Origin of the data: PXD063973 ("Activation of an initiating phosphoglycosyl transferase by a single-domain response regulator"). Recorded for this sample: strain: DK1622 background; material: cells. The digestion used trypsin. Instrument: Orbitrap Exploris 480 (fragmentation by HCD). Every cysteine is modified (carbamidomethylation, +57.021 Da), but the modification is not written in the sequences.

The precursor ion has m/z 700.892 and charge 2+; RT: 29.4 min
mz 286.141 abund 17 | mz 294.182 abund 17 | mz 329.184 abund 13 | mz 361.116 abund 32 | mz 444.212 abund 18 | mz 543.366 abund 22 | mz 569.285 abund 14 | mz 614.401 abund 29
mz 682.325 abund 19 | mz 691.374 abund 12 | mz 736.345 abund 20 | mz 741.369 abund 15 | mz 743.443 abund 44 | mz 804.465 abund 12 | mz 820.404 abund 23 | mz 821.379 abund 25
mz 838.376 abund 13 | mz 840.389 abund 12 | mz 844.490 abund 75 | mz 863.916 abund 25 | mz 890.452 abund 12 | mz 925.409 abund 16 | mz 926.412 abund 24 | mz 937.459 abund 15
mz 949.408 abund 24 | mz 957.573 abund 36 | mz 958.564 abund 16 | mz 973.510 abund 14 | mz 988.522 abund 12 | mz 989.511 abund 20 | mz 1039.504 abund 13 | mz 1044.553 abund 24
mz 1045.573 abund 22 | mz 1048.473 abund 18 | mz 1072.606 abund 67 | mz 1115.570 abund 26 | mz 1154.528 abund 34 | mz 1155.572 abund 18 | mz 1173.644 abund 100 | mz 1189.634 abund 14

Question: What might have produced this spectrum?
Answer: NLTDLTEAGLVVR
Reliability: very high, 99%

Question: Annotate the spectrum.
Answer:
m/z 1173.644: y11
m/z 844.490: y8
m/z 1072.606: y10
m/z 743.443: y7
m/z 957.573: y9
m/z 614.401: y6
m/z 543.366: y5
m/z 444.212: b4
m/z 329.184: b3

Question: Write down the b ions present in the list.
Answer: b3 and b4.

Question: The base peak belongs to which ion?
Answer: m/z 1173.644 is assigned as y11, that is, the last 11 residues (TDLTEAGLVVR), charge 1+.